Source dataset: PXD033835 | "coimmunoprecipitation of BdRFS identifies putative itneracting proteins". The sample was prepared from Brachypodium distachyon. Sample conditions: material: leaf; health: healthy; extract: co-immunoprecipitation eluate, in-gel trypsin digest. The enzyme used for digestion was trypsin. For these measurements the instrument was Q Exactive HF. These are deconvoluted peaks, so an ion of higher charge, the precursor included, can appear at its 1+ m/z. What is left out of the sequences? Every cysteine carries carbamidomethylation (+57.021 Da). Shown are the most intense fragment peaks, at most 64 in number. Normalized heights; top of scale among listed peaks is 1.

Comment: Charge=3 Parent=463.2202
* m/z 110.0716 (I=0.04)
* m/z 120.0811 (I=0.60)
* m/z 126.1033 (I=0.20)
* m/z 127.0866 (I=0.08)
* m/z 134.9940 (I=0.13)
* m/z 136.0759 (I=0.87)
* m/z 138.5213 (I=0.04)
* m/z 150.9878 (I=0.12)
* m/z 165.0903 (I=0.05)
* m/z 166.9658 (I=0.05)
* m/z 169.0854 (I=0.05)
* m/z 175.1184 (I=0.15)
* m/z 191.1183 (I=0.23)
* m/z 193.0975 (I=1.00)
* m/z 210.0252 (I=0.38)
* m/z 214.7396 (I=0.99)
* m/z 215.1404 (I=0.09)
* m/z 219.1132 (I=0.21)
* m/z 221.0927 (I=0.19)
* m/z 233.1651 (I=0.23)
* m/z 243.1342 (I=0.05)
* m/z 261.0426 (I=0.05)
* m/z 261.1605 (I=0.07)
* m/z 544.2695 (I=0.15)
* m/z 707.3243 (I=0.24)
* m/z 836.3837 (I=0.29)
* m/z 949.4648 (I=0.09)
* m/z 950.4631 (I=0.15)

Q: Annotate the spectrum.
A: 175.1184 is y1, 544.2695 is y4, 707.3243 is y5, 836.3837 is y6, 949.4648 is y7, 221.0927 is b2, 193.0975 is a2, 191.1183 is internal-AF-CO, 215.1404 is internal-IE-CO, 219.1132 is internal-AF, 233.1651 is internal-FI-CO, 243.1342 is internal-IE, 261.1605 is internal-FI, 110.0716 is Imm-H, 120.0811 is Imm-F, 136.0759 is Imm-Y

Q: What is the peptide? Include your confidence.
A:
1. GYAFIEYMHTR [high]

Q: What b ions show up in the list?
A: b2.

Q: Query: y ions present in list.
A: y1, y4, y5, y6 and y7.

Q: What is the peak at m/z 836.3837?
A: m/z 836.3837 is y6: the last 6 residues (EYMHTR), charge 1+.